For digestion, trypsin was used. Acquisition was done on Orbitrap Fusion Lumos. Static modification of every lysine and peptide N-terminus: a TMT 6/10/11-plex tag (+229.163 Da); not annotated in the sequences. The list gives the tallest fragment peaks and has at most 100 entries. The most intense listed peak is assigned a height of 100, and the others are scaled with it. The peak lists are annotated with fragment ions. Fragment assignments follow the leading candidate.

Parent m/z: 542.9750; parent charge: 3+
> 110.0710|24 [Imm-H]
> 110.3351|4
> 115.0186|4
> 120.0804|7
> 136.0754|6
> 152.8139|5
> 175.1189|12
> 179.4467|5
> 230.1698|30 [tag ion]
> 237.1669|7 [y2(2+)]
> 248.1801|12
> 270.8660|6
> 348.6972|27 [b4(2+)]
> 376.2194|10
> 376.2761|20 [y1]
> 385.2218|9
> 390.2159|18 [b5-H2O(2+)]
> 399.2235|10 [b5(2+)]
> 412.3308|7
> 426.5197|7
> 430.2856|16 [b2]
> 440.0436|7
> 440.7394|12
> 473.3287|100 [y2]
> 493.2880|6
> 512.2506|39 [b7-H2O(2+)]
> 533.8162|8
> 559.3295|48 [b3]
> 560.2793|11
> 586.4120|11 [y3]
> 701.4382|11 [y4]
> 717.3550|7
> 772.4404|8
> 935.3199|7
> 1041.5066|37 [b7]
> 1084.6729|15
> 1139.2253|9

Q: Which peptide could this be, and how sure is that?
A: LSEHTEDLPK
Reliability: almost certain, 99%

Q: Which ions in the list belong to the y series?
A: y1, y2, y3 and y4.

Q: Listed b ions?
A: b2, b3, b4, b5 and b7.

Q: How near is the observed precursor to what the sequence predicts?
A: theoretical_mz=542.9750; error=+0.1 ppm.